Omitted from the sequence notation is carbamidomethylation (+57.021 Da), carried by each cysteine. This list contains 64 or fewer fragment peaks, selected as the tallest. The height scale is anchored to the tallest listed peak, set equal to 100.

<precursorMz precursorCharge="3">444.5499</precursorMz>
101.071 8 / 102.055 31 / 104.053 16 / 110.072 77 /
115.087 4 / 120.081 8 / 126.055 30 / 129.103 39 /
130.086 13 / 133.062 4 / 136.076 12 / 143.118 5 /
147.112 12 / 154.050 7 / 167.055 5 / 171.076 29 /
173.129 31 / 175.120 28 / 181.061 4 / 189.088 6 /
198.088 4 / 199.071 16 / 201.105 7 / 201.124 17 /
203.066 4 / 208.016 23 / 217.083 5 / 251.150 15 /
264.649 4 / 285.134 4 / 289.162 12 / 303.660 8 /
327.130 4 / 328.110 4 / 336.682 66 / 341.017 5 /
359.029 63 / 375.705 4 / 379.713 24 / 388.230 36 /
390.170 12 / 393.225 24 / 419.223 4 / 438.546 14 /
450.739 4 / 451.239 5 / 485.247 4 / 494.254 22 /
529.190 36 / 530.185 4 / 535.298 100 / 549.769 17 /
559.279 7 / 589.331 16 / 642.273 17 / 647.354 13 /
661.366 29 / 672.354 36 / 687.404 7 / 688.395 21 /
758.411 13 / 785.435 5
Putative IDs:
  QSESDLHFVNR (confident, 99%)
Modifications: none | Formula: C56H86N18O20 | Theoretical neutral mass: 1330.6266 Da | Bonds covered: 8 of 10 | Precursor neutral mass: 1330.628 Da | Residues whose order the peaks leave open: Q1-E3
Marked peaks:
a(1) 101.071
Imm-E 102.055
Imm-H 110.072
Imm-F 120.081
y(1) 175.120
int(SE-CO) 189.088
b(2)-H2O 198.088
b(2)-NH3 199.071
int(SD) 203.066
int(SE) 217.083
int(LH) 251.150
int(HF) 285.134
y(2) 289.162
b(3)-H2O 327.130
b(3)-NH3 328.110
y(5)²⁺ 336.682
y(3) 388.230
b(7)-H2O²⁺ 390.170
y(6)²⁺ 393.225
prec-H2O³⁺ 438.546
y(7)²⁺ 450.739
y(8)-H2O²⁺ 485.247
y(8)²⁺ 494.254
b(5)-H2O 529.190
y(4) 535.298
y(9)-H2O²⁺ 549.769
b(6)-H2O 642.273
y(5) 672.354
y(6) 785.435

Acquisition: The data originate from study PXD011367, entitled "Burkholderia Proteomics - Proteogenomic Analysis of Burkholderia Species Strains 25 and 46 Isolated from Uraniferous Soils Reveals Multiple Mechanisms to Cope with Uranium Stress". Derived from Burkholderia sp. H5.7(2011). The sample: strain: SRS-46; genome: SAMN08567954; material: cells; treatment: uranyl nitrate; dose: 1000 µM uranium; time: 1 day; medium: 4 M medium with 0.04% yeast extract. The protease here was trypsin. Instrument for these spectra: Q Exactive.